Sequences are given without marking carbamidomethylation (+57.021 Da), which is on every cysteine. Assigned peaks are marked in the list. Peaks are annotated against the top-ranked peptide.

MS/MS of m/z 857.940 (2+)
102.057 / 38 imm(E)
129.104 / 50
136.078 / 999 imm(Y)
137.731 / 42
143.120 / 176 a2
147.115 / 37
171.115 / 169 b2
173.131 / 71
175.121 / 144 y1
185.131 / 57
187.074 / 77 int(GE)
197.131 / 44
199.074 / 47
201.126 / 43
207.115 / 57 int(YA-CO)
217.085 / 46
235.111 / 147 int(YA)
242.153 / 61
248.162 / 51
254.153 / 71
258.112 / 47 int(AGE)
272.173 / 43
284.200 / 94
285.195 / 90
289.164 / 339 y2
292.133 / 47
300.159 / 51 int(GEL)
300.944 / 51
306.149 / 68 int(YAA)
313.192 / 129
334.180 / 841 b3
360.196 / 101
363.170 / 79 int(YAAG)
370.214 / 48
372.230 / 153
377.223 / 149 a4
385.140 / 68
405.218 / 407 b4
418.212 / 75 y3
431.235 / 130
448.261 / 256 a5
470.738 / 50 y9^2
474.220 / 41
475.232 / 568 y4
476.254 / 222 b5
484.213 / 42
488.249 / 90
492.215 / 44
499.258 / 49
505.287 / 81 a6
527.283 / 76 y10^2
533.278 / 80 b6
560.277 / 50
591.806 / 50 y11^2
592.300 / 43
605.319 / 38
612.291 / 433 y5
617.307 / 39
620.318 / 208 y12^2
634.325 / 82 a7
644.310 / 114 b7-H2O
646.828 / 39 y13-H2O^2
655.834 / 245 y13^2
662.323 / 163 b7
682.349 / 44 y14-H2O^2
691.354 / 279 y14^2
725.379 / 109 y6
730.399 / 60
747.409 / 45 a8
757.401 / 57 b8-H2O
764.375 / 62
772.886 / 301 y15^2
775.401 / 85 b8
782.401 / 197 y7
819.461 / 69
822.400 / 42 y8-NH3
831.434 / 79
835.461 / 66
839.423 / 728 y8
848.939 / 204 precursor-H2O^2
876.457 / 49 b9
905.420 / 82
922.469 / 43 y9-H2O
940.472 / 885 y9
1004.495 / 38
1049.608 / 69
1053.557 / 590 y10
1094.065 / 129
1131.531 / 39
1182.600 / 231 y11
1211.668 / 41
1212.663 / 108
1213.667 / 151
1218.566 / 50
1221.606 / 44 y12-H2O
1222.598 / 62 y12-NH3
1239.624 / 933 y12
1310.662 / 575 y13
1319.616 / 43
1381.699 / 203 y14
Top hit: GLYAAGELTGGLHGENR
How sure: firm
Next best: none found
Modifications: none
Chemical formula: C73H115N23O25
Explained intensity: 80%
Source protein: Flavocytochrome c (RAK27_07835, A0AAW9K2B2)
Protein positions: 466-482
Organism: Carnobacterium maltaromaticum
Precursor neutral mass: 1713.865 Da
Order not fixed by the main ion series: G1-L2

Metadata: Experimental condition: material: bacterial cells; medium: meat simulation medium; time: exponential growth phase. Proteins were proteolysed with trypsin. The measurements used Q Exactive HF-X as the mass spectrometer and HCD for fragmentation.